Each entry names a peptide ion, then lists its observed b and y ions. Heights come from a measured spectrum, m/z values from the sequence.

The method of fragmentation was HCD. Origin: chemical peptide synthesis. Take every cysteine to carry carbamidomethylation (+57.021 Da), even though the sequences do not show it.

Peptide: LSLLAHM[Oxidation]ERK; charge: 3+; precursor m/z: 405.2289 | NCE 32
147.1128  7 y(1)
201.1234  100 b(2)
303.2139  16 y(2)
314.2074  32 b(3)
358.6790  49 y(5)(2+)
394.1976  65 y(6)(2+)
432.2565  12 y(3)
450.7396  58 y(7)(2+)
507.2817  27 y(8)(2+)
550.7977  66 y(9)(2+)
579.2919  28 y(4)
716.3508  44 y(5)
787.3879  58 y(6)
900.4720  24 y(7)

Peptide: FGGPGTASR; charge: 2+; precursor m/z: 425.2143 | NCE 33
175.1190  20 y(1)
205.0972  28 b(2)
262.1186  9 b(3)
262.1510  5 y(2)
294.6586  42 y(6)(2+)
323.1694  5 y(7)(2+)
333.1881  16 y(3)
434.2358  18 y(4)
491.2572  71 y(5)
588.3100  35 y(6)
645.3315  41 y(7)
702.3529  100 y(8)

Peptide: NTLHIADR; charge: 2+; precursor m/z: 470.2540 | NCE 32
175.1190  36 y(1)
216.0979  35 b(2)
290.1459  6 y(2)
306.1666  77 y(5)(2+)
329.1819  5 b(3)
361.1830  39 y(3)
362.7086  24 y(6)(2+)
413.2325  12 y(7)(2+)
466.2408  12 b(4)
474.2671  78 y(4)
579.3250  3 b(5)
611.3260  100 y(5)
650.3621  1 b(6)
724.4100  38 y(6)
765.3890  2 b(7)
825.4577  3 y(7)

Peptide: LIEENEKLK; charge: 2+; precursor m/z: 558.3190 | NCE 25
147.1128  6 y(1)
227.1754  35 b(2)
260.1969  3 y(2)
356.2180  5 b(3)
380.7136  1 y(6)(2+)
388.2918  3 y(3)
445.2349  20 y(7)(2+)
485.2606  2 b(4)
485.2662  2 b(8)(2+)
501.7769  23 y(8)(2+)
517.3344  2 y(4)
599.3035  1 b(5)
631.3774  7 y(5)
728.3461  2 b(6)
760.4199  16 y(6)
856.4411  2 b(7)
889.4625  100 y(7)
969.5251  7 b(8)
1002.5466  7 y(8)

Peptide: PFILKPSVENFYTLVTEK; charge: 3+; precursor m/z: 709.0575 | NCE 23
147.1128  22 y(1)
245.1284  100 b(2)
358.2125  33 b(3)
377.2031  22 y(3)
441.7760  6 b(8)(2+)
471.2966  20 b(4)
476.2715  18 y(4)
500.7711  8 y(8)(2+)
506.2973  26 b(9)(2+)
557.7926  7 y(9)(2+)
563.3188  40 b(10)(2+)
589.3555  20 y(5)
622.3139  9 y(10)(2+)
636.8530  31 b(11)(2+)
690.4033  61 y(6)
718.3846  17 b(12)(2+)
763.8905  34 y(13)(2+)
768.9085  10 b(13)(2+)
825.4505  11 b(14)(2+)
827.9380  27 y(14)(2+)
853.4666  75 y(7)
884.4800  42 y(15)(2+)
941.0220  87 y(16)(2+)
1000.5350  20 y(8)
1011.5873  11 b(9)
1014.5562  31 y(17)(2+)
1114.5779  17 y(9)
1125.6302  10 b(10)
1243.6205  10 y(10)
1526.7737  13 y(13)

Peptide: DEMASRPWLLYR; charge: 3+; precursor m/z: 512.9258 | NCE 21
245.0768  31 b(2)
338.1823  1 y(2)
345.6474  1 b(6)(2+)
376.1173  6 b(3)
424.2449  1 y(6)(2+)
447.1544  2 b(4)
451.2664  3 y(3)
502.2954  3 y(7)(2+)
545.8115  21 y(8)(2+)
564.3504  1 y(4)
581.3300  60 y(9)(2+)
646.8502  100 y(10)(2+)
690.2875  1 b(6)
711.3715  1 y(11)(2+)
847.4825  2 y(6)

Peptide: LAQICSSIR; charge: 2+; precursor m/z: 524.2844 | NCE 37
175.1190  61 y(1)
185.1284  22 b(2)
288.2030  13 y(2)
311.6525  6 y(5)(2+)
313.1870  23 b(3)
375.2350  11 y(3)
462.2671  43 y(4)
622.2977  100 y(5)
735.3818  84 y(6)
863.4404  46 y(7)
934.4775  28 y(8)

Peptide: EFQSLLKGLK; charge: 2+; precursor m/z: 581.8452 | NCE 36
147.1128  34 y(1)
260.1969  8 y(2)
277.1183  9 b(2)
279.7023  1 y(5)(2+)
317.2183  49 y(3)
336.2444  1 y(6)(2+)
379.7604  2 y(7)(2+)
405.1768  7 b(3)
443.7896  5 y(8)(2+)
445.3133  48 y(4)
492.2089  3 b(4)
517.3239  7 y(9)(2+)
558.3973  49 y(5)
605.2930  1 b(5)
671.4814  27 y(6)
758.5134  100 y(7)
886.5720  34 y(8)
903.4935  4 b(8)
1016.5775  1 b(9)
1033.6405  2 y(9)